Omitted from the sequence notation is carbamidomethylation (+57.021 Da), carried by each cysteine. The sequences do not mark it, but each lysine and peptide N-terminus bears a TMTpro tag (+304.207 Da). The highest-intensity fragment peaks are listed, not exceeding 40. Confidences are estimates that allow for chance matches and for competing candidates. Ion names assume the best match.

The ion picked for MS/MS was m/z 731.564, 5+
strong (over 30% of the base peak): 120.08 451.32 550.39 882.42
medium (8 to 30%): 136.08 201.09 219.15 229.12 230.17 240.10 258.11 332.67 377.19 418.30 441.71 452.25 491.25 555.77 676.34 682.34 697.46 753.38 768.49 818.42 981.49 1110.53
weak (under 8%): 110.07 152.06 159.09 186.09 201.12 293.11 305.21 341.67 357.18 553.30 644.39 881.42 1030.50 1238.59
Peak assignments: 120.08 F immonium, 136.08 Y immonium, 186.09 internal GQ, 201.09 internal EA, 201.12 internal EV-CO, 229.12 internal EV, 240.10 internal EQ-H2O, 258.11 internal EQ, 293.11 internal YE, 305.21 intact tag, 357.18 internal VEQ, 451.32 y1+, 452.25 b1+, 550.39 y2+, 553.30 b2+, 682.34 b3+, 697.46 y3+, 753.38 b4+, 768.49 y4+, 818.42 b5-CH4SO+, 882.42 b5+, 981.49 b6+, 1110.53 b7+, 1238.59 b8+
Candidate: M(ox)TEAEVEQLLAGQEDANGCINYEAFVK (confidence 90%)
Mods: oxidation on M1 | Elemental formula: C145[13C]14H251N35[15N]4O54S2 | Source protein: Myosin light chain 4 (MYL4, P12829) | Position in protein: 166-192 | Organism: Homo sapiens | Neutral mass: 3652.784 Da | Stretches of unproven order: L9-E23

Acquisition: Organism of origin: Homo sapiens. Digestion was done with trypsin. The spectra come from Orbitrap Exploris 480, and fragmentation was by HCD.